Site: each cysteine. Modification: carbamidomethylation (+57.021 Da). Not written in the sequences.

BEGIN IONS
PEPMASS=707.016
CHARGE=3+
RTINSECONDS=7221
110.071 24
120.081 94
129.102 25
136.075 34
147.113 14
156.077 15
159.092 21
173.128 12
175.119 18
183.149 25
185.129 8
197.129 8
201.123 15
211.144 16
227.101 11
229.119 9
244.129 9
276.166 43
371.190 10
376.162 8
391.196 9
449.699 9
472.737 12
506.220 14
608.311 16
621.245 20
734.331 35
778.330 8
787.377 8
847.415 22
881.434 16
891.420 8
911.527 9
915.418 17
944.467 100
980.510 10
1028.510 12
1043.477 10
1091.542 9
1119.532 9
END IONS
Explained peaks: y1 (175.119); y2 (276.166); y3 (391.196); y4 (506.220); y5 (621.245); y6 (734.331); y7 (847.415); y8 (944.467); y8++ (472.737); y9 (1091.542); b7 (915.418); b8 (1028.510); b7-NH3++ (449.699); internal PL-CO (183.149); internal VE-CO (201.123); internal PL (211.144); internal VE (229.119); internal DK (244.129); internal EQL (371.190); immonium F (120.081); immonium W (159.092)
Best hit: WDKVEEQLFPLIDDDTR - 99%
Modifications: none | Theoretical neutral mass: 2118.0269 Da | Backbone bonds with an ion: 10 of 16 | Order taken from the database: W1-Q7

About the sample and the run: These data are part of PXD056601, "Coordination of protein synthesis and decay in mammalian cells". The sample was obtained from Mus musculus. The digesting enzyme was trypsin. Mass spectrometer Orbitrap Exploris 480, fragmentation HCD.